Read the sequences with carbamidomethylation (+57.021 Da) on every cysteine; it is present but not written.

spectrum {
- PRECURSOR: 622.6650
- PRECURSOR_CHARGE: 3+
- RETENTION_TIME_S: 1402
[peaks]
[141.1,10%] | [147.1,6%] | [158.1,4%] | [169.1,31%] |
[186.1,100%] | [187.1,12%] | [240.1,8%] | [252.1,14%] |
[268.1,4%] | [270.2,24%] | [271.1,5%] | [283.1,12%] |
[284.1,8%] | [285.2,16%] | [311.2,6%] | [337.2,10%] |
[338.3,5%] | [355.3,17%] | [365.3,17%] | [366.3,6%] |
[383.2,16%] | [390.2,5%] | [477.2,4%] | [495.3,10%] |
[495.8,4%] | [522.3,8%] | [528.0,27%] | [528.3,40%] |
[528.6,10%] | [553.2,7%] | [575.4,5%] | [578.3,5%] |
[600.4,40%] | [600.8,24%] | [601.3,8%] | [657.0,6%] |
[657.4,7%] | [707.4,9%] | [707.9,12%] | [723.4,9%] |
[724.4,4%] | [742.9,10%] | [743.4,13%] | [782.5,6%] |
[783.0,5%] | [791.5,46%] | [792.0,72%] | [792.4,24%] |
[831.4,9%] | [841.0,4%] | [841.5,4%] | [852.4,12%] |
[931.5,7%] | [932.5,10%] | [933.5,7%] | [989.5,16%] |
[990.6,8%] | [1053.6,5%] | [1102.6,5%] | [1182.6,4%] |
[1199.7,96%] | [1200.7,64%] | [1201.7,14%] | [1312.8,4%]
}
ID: ANVPATIPIHEGIYGGEK
Posterior probability: 0.99
Mods: none; Explained intensity: 50%; Bonds covered: 13 of 17; From protein: DUF7482 domain-containing protein (Nmar_1753, A9A2X2); Position in protein: 176-193; Order taken from the database: A1-N2, G12-I13, G15-E17
Peak identities: {"186.1": "b2", "1199.7": "y11", "791.5": "y15++", "528.3": "y15+++", "600.4": "y11++", "169.1": "b2-NH3", "365.3": "b4-NH3", "285.2": "b3", "989.5": "y9", "852.4": "y8", "742.9": "y14++", "495.3": "y9++", "723.4": "y7", "707.4": "y13++", "990.6": "y9 iso1", "553.2": "y5", "657.0": "y12++", "782.5": "y15-H2O++", "147.1": "y1", "390.2": "y4", "1102.6": "y10", "724.4": "y7 iso1", "1312.8": "y12", "841.0": "y16++", "268.1": "b3-NH3", "158.1": "a2"}

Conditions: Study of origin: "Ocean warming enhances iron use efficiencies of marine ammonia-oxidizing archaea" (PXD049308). The sample comes from Nitrosopumilus maritimus SCM1. Sample details: strain: SCM1; material: whole cells; medium: trace metal clean medium with 1 mM ammonia. The peptides come from proteins digested with trypsin. Instrument used: Orbitrap Fusion. Fragments were measured at unit resolution, so match them within 0.5 m/z.